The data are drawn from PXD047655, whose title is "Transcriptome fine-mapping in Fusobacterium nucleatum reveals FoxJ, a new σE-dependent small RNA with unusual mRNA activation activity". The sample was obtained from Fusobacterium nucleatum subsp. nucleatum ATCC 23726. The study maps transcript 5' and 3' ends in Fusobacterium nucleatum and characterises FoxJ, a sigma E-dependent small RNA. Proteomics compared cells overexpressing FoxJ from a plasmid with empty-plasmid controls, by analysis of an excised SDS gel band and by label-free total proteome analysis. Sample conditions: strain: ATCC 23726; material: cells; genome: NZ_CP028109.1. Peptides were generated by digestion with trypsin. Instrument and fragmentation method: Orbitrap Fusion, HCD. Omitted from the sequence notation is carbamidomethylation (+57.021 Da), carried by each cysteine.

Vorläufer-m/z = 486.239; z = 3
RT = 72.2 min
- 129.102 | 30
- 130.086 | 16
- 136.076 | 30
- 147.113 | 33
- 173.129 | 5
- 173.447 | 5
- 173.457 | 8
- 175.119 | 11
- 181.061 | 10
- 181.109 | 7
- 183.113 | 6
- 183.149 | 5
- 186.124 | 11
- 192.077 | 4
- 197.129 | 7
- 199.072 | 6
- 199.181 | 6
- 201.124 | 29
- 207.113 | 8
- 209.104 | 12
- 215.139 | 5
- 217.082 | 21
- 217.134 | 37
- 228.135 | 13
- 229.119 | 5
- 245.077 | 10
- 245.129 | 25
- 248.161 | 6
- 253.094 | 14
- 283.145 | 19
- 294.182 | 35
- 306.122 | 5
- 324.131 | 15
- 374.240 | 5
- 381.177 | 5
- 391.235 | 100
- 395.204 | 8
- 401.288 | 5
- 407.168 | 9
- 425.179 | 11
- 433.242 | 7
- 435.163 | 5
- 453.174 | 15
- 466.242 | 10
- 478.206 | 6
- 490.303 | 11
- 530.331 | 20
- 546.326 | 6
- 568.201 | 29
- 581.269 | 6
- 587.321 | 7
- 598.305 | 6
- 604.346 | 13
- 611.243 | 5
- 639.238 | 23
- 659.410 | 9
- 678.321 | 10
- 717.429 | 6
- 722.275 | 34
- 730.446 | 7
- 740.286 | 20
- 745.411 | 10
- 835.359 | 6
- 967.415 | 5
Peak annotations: 147.113 (y1 +K), 294.182 (y2 +F), 391.235 (y3 +P), 490.303 (y4 +V), 604.346 (y5 +N), 717.429 (y6 +L), 245.077 (b2 +DE), 453.174 (b4 +AH), 568.201 (b5 +D), 639.238 (b6 +A), 740.286 (b7 +T), 967.415 (b9 +LN), 129.102 (y1-18), 130.086 (y1-17), 587.321 (y5-17), 598.305 (y11-17^2+), 435.163 (b4-18), 722.275 (b7-18), 835.359 (b8-18), 217.082 (a2), 425.179 (a4), 611.243 (a6), 181.109 (int AH-28), 197.129 (int VP), 209.104 (int AH), 215.139 (int TL), 217.134 (int PF-28), 228.135 (int LN), 245.129 (int PF), 253.094 (int HD), 324.131 (int AHD)
Top hit: DEAHDATLNVPFK - firm
Share of listed intensity explained: 66% | Bonds covered: 10 of 12 | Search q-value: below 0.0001 | Protein: Tyrosine phenol-lyase (tpl, Q8RHM6) | Neutral mass: 1455.695 Da